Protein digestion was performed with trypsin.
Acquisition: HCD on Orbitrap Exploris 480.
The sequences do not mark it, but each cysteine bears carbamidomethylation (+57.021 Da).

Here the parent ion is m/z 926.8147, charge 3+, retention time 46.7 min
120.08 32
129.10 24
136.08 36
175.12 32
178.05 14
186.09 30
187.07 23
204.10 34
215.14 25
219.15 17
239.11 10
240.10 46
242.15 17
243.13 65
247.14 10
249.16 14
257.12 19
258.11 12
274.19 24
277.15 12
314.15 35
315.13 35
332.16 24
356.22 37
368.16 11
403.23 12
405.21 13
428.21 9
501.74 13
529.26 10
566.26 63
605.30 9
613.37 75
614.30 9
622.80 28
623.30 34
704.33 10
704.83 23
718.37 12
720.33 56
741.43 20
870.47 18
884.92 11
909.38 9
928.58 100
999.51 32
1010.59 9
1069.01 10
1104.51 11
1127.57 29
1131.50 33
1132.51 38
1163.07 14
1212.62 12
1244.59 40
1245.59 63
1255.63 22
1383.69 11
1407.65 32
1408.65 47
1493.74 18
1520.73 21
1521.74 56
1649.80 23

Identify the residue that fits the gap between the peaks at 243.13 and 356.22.
Here the gap is 113.09, a match for leucine or isoleucine (L/I) with its residue mass of 113.08.

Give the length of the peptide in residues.
Residues: 23.

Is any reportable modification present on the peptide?
No modifications to list.

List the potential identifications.
IELVGLKEQQQEQQQEEQPLEVR (high, 99%)

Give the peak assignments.
m/z 175.12: y1
m/z 215.14: a2
m/z 243.13: b2
m/z 274.19: y2
m/z 356.22: b3
m/z 403.23: y3
m/z 613.37: y5
m/z 741.43: y6
m/z 870.47: y7
m/z 884.92: y14^2
m/z 999.51: y8
m/z 1010.59: b9
m/z 1069.01: y17-NH3^2
m/z 1127.57: y9
m/z 1255.63: y10
m/z 1383.69: y11

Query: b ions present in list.
b2, b3 and b9.

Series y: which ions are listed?
y1, y2, y3, y5, y6, y7, y8, y9, y10, y11 and y14.